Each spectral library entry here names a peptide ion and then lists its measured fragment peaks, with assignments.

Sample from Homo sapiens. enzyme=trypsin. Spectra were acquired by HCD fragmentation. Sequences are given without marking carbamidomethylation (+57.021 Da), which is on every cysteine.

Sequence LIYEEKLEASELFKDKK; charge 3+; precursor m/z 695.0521
101.07(8)
102.06(11) "imm E"
110.07(22)
120.08(34) "imm F"
129.10(100) "y1-H2O"
130.09(15) "y1-NH3"
136.08(48) "imm Y"
143.12(8)
147.11(24) "y1"
155.08(6)
159.09(9)
171.09(7)
171.11(8)
173.13(10)
175.12(21)
197.13(6)
198.09(6)
199.18(88) "a2"
201.12(9)
211.14(5)
215.14(7)
217.06(7)
226.12(13)
227.17(21) "b2"
233.16(14)
234.14(6)
240.13(22)
241.08(6)
243.13(6)
244.13(6)
258.14(7)
262.08(9)
265.12(12)
275.21(24) "y2"
293.11(19)
305.18(7)
330.17(5) "int SEL"
371.23(6) "int EKL"
372.22(7) "b3-H2O"
390.23(11) "b3"
422.15(8) "int YEE"
430.28(8)
491.26(9)
500.32(6) "y4-H2O"
518.33(6) "y4"
543.36(6)
645.33(7)
655.84(7)
663.33(7)
665.39(10) "y5"
718.90(5)
753.50(32)
762.41(6)
778.48(6) "y6"
792.37(9)
854.55(11)
928.99(10) "y15^2"
994.57(9) "y8"
1012.62(13)
1065.59(9) "y9"
1066.57(8)
1128.64(6)
1194.64(11) "y10"
1307.71(9) "y11"
Confidence in the match: 99%

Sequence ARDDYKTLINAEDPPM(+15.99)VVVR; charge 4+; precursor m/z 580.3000
101.07(15)
102.06(32) "imm E"
110.07(34)
116.07(11)
120.08(63)
129.10(100)
130.07(10)
130.09(21)
133.04(19)
136.08(91) "imm Y"
141.10(13)
147.11(25)
157.13(13)
158.09(22) "y1-NH3"
159.11(11)
169.10(11)
173.09(10)
173.13(15)
175.12(77) "y1"
183.11(12)
185.17(12)
186.09(14)
186.12(12)
187.14(25)
197.13(14)
199.18(29)
200.14(10)
201.12(14)
207.11(19)
215.14(21)
227.17(12)
272.17(13)
274.19(14) "y2"
326.71(22) "y6-CH4SO^2"
358.71(30) "y6^2"
373.25(26) "y3"
375.24(25) "y7-CH4SO^2"
407.24(39) "y7^2"
458.20(44) "b4"
472.33(54) "y4"
473.24(12) "b8-H2O^2"
516.29(11)
524.79(18)
538.79(15) "b9^2"
555.36(36) "y5-CH4SO"
578.30(13)
619.36(25) "y5"
621.26(14) "b5"
638.29(15)
652.41(85) "y6-CH4SO"
659.38(21)
688.37(10)
716.41(37) "y6"
725.37(11)
749.35(18) "b6"
749.47(41) "y7-CH4SO"
753.36(34) "b13^2"
760.37(11)
787.43(24)
813.47(19) "y7"
832.40(11) "b7-H2O"
860.43(14)
900.51(11)
963.49(13) "b8"
Confidence in the match: 99%

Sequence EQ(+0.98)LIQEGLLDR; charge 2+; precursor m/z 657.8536
101.07(9) "imm Q"
102.06(8) "a1"
110.07(6)
120.08(15)
127.09(5)
129.07(6)
129.10(11)
130.07(13)
130.09(7)
131.12(5)
133.04(9)
136.08(12)
143.12(7)
147.11(10)
157.10(6)
158.09(6) "y1-NH3"
159.09(6)
159.11(11)
173.13(7)
175.12(39) "y1"
175.15(5)
185.17(5)
187.11(6)
195.08(7)
199.18(21) "int LI-CO"
201.12(7)
205.07(6)
213.09(13)
215.14(5)
217.13(6)
227.18(7) "int LI"
228.14(6)
231.10(27) "a2"
241.08(30) "b2-H2O"
242.15(9) "int IQ"
247.11(10)
258.11(8) "int QE"
259.09(69) "b2"
288.12(10)
288.20(7)
290.15(11) "y2"
326.17(13)
345.14(6)
354.17(31) "b3-H2O"
372.18(39) "b3"
403.23(16) "y3"
406.72(14) "y7-H2O^2"
439.26(12)
447.26(7)
467.25(6) "b4-H2O"
573.34(52) "y5"
684.37(7) "y6-H2O"
690.35(5)
696.41(8)
702.38(51) "y6"
777.39(14)
808.51(13)
812.43(10) "y7-H2O"
813.42(30) "y7-NH3"
830.44(100) "y7"
943.53(41) "y8"
945.53(6)
1056.61(17) "y9"
1072.52(5)
Confidence in the match: 99%